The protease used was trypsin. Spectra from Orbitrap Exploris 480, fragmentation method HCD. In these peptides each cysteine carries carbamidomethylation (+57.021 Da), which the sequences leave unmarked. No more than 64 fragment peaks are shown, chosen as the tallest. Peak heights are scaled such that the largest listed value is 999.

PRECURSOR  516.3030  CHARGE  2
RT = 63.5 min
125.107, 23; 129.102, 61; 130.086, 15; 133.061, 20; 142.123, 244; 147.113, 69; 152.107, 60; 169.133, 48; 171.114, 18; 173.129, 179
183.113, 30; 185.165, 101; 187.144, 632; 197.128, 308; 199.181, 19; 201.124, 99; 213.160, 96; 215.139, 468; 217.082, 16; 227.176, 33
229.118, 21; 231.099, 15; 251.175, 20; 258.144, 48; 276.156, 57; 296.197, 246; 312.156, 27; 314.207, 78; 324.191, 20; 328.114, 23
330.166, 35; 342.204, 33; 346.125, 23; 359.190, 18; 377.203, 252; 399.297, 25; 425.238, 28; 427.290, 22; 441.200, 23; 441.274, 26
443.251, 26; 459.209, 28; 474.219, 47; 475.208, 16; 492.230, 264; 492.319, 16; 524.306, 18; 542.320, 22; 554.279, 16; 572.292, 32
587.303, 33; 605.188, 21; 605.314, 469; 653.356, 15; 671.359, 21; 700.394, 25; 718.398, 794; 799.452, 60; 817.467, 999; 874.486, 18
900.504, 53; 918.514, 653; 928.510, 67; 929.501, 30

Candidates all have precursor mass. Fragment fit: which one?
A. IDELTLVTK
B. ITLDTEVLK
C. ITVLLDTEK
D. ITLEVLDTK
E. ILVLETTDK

Choose C, ITVLLDTEK.

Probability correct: 99%
Matched peaks: 129.102 is y_1-H2O; 130.086 is y_1-NH3; 147.113 is y_1; 173.129 is int(TV-CO); 183.113 is int(TV-H2O); 185.165 is int(VL-CO); 187.144 is a_2; 197.128 is b_2-H2O; 199.181 is int(LL-CO); 201.124 is int(TV); 213.160 is int(VL); 215.139 is b_2; 217.082 is int(DT); 227.176 is int(LL); 229.118 is int(LD); 231.099 is int(TE); 258.144 is y_2-H2O; 276.156 is y_2; 296.197 is b_3-H2O; 312.156 is int(LDT-H2O); 314.207 is b_3; 328.114 is int(DTE-H2O); 330.166 is int(LDT); 342.204 is int(LLD); 346.125 is int(DTE); 359.190 is y_3-H2O; 377.203 is y_3; 399.297 is a_4; 427.290 is b_4; 441.274 is int(VLLD); 443.251 is int(LLDT); 459.209 is int(LDTE); 474.219 is y_4-H2O; 475.208 is y_4-NH3; 492.230 is y_4; 587.303 is y_5-H2O; 605.314 is y_5; 700.394 is y_6-H2O; 718.398 is y_6; 799.452 is y_7-H2O; 817.467 is y_7; 900.504 is y_8-H2O; 918.514 is y_8